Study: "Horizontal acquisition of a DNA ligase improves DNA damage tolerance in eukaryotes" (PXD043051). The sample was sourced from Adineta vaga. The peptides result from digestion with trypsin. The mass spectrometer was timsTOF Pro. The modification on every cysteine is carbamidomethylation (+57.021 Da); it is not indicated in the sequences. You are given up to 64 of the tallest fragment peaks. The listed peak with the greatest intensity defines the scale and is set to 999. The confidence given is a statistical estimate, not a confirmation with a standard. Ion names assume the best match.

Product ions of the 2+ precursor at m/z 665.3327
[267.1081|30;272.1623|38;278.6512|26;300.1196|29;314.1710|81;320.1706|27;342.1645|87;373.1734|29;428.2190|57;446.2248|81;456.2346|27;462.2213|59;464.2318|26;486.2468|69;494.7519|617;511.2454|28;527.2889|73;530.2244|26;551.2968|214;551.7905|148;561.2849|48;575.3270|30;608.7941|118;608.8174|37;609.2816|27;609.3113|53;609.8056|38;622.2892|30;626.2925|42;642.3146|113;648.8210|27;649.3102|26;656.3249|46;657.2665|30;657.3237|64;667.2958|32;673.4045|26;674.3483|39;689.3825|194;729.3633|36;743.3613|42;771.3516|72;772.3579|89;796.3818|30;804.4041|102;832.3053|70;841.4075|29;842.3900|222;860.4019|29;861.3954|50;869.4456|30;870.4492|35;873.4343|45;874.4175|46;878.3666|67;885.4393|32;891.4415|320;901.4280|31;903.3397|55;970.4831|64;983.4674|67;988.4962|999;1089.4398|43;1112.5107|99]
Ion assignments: 462.2213 (y4), 561.2849 (y5 +V), 689.3825 (y6 +K), 804.4041 (y7 +D), 891.4415 (y8 +S), 446.2248 (y8 2+), 988.4962 (y9 +P), 494.7519 (y9 2+), 551.2968 (y10 2+ +L), 342.1645 (b3 +(ac)-ADL), 983.4674 (b9), 1112.5107 (b10 +E), 873.4343 (y8-H2O), 874.4175 (y8-NH3), 970.4831 (y9-H2O), 314.1710 (a3), 656.3249 (parent-H2O 2+), 300.1196 (internal PSD)
ID: (ac)-ADLPSDKVDEAK [99%]
PTMs: acetylation on the N-terminus | Formula: C56H92N14O23 | Monoisotopic mass: 1328.6460 Da | Error: +3.7 ppm | Bonds covered: 9 of 11 | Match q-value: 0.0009 | Order not fixed by the main ion series: A1-D2, A11-K12